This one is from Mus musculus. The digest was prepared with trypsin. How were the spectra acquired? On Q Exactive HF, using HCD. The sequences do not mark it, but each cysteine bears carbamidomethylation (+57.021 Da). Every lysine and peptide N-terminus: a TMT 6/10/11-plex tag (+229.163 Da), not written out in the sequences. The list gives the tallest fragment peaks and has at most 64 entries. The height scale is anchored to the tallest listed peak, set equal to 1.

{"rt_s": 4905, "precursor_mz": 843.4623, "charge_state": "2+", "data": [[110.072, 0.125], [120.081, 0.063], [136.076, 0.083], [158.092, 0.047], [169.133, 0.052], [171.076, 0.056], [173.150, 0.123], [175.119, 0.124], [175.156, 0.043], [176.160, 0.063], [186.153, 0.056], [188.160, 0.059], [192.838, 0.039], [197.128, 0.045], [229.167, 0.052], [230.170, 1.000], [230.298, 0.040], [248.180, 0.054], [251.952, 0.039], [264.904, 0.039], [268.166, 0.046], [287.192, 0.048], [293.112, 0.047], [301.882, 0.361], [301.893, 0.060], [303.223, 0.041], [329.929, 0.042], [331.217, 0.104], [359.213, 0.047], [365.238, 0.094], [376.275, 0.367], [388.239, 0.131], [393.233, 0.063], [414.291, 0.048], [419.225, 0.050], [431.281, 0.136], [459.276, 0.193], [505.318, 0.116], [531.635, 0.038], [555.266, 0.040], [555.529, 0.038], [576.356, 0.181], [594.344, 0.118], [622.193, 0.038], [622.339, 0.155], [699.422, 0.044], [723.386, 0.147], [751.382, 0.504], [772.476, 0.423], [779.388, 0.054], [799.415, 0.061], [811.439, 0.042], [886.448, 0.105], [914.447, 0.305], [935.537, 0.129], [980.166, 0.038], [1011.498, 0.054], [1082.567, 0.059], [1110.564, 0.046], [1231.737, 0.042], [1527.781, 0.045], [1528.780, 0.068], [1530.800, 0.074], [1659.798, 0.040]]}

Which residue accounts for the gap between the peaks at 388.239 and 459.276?
Subtraction gives 71.037, which matches the residue mass of alanine (A) (71.037).

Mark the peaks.
376.275 y(1), 505.318 y(2), 576.356 y(3), 772.476 y(5), 935.537 y(6), 331.217 b(1), 388.239 b(2), 459.276 b(3), 622.339 b(4), 751.382 b(5), 914.447 b(6), 1011.498 b(7), 1110.564 b(8), 303.223 a(1), 431.281 a(3), 594.344 a(4), 723.386 a(5), 886.448 a(6), 1082.567 a(8), 169.133 internal PV-CO, 197.128 internal PV, 268.166 internal PVA, 293.112 internal YE, 136.076 immonium Y, 230.170 whole tag

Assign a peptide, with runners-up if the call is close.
{"TGAYEYPVAEK": "99%"}